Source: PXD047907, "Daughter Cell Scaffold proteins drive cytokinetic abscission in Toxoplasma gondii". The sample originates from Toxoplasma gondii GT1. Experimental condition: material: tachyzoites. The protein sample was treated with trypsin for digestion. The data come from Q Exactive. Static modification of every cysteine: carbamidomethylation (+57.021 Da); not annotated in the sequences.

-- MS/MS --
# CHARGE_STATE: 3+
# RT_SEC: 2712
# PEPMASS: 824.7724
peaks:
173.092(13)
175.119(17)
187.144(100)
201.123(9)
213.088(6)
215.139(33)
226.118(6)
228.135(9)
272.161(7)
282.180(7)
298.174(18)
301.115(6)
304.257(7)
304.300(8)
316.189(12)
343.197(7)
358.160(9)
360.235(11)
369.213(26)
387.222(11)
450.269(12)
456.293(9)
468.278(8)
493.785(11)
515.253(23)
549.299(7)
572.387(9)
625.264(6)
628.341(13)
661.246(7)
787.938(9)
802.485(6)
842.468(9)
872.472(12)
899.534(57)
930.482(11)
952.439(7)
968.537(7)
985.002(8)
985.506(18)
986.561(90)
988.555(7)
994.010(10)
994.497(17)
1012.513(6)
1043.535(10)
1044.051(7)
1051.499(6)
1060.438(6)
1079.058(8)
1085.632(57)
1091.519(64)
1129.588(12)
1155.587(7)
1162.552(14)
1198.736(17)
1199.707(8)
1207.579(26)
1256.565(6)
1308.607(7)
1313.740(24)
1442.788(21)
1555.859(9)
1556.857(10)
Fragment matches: 173.092 (int. TA), 175.119 (y1), 187.144 (a2), 215.139 (b2), 228.135 (int. VQ), 272.161 (int. TAV), 298.174 (b3-H2O), 301.115 (int. QDG), 316.189 (b3), 358.160 (int. LED), 360.235 (y3), 369.213 (b4-H2O), 387.222 (b4), 450.269 (y8++), 468.278 (b5-H2O), 493.785 (y9++), 572.387 (y5), 802.485 (y7), 872.472 (y16++), 899.534 (y8), 985.002 (y18-H2O++), 985.506 (y18-NH3++), 986.561 (y9), 994.010 (y18++), 1012.513 (b10-H2O), 1043.535 (y19++), 1079.058 (y20++), 1085.632 (y10), 1129.588 (y21++), 1313.740 (y12), 1442.788 (y13), 1555.859 (y14), 1556.857 (y14 13C)
Possible sequences:
#1 TLTAVQDGMLEDIVSPTEIVGKR - 99%
Mods: none; Molecular formula: C106H182N28O37S; Theoretical neutral mass: 2471.2941 Da; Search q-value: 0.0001; Protein: 40S ribosomal protein S7 (TGGT1_239100, A0A125YZ18)